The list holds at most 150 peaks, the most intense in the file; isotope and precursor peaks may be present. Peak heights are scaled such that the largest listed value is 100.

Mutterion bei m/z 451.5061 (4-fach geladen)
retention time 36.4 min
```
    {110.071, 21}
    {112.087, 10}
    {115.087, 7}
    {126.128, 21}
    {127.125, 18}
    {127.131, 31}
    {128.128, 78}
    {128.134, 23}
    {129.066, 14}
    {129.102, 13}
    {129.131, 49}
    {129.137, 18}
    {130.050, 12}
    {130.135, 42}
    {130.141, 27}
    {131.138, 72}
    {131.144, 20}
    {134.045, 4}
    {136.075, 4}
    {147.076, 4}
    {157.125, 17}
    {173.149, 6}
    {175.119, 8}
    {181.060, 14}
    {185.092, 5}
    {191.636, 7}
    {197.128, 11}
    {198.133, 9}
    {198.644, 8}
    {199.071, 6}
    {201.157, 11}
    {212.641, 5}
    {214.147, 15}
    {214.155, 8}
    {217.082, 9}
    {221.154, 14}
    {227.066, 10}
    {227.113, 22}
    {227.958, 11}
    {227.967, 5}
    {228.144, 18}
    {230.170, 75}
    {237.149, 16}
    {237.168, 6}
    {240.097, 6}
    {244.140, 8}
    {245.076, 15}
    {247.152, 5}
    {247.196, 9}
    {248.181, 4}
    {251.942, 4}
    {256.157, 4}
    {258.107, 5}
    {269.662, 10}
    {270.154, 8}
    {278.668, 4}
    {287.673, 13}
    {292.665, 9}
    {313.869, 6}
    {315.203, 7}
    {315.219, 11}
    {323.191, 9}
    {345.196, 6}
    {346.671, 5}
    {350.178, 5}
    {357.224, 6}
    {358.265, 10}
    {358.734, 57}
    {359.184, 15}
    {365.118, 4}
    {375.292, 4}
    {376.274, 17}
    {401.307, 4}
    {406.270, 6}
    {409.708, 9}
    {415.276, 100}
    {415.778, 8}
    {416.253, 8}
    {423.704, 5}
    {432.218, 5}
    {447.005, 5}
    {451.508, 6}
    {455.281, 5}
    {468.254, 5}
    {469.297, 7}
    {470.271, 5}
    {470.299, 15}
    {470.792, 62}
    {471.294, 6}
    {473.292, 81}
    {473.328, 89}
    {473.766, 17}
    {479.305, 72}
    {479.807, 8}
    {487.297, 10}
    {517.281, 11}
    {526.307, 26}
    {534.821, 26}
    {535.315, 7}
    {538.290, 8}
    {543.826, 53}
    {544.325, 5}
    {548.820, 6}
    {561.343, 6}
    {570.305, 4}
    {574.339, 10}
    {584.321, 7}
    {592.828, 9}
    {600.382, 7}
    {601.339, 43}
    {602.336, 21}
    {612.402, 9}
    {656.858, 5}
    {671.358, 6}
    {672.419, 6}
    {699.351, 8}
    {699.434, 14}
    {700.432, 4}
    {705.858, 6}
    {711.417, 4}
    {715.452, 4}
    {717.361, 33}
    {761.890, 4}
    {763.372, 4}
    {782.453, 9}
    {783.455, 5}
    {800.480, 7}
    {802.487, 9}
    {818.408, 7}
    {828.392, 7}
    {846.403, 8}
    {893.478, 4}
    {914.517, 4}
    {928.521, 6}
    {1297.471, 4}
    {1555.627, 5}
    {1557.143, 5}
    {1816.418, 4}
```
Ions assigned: y1 +K(+229.16) = 376.27, y2 +P = 473.33, y2(2+) = 237.17, y3(2+) +R = 315.22, y4(2+) +S = 358.73, y5(2+) +L = 415.28, y6(2+) +Q = 479.31, y7(2+) +E = 543.83, y8(2+) +D = 601.34, b2 +K(+229.16)D = 473.29, b2(2+) = 237.15, b4 +ED = 717.36, b4(2+) = 359.18, b5 +E = 846.40, b5(2+) = 423.70, y1-18 = 358.27, y3-17 = 612.40, y4-17 = 699.43, y5-18(2+) = 406.27, y6-18(2+) = 470.30, y6-17(2+) = 470.79, y7-18(2+) = 534.82, y7-17(2+) = 535.32, y8-17(2+) = 592.83, y9-18(2+) = 656.86, b2-18 = 455.28, b2-18(2+) = 228.14, b3-18 = 584.32, b3-18(2+) = 292.67, b4-18 = 699.35, b4-18(2+) = 350.18, b5-18 = 828.39, b10-17(2+) = 705.86, a3 = 574.34, a5 = 818.41, precursor-18(4+) = 447.01, precursor(4+) = 451.51, internal DE-28 = 217.08, internal DE-18 = 227.07, internal EQ-18 = 240.10, internal SR = 244.14, internal DE = 245.08, internal EQ = 258.11, internal LSR = 357.22, imm(R-17) = 112.09, whole tag = 230.17, reporter = 126.13, reporter = 127.13, reporter = 127.13, reporter = 128.13, reporter = 128.13, reporter = 129.13, reporter = 129.14, reporter = 130.14, reporter = 130.14, reporter = 131.14, reporter = 131.14, y5(2+) iso1 = 415.78, y6-17(2+) iso1 = 471.29, y6(2+) iso1 = 479.81, y7(2+) iso1 = 544.33, y4-17 iso1 = 700.43
Best candidate: K(+229.16)DEDEQLSRPK(+229.16) - 0.90; or (+229.16)-KDEDEQLSRPK(+229.16) - 0.10
Too few site-determining ions to place the modification firmly.
Formula: C71[13C]8H133N19[15N]2O26
Monoisotopic mass: 1801.9940 Da
Precursor mass error: +0.7 ppm
Bonds covered: 9 of 10
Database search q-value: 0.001
Neutral mass: 1801.995 Da
Residues whose order the peaks leave open: K1-D2

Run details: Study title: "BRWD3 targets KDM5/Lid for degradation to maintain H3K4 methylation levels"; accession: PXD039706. The sample is from Drosophila melanogaster. Conditions of this sample: material: embryos; time: 18-24 h after egg laying; extract: anti-HA immunoprecipitation; mixed conditions: BRWD3-HA IP and Oregon-R control IP, 3 replicates each. Protease: trypsin. The spectra come from Orbitrap Fusion, and fragmentation was by HCD.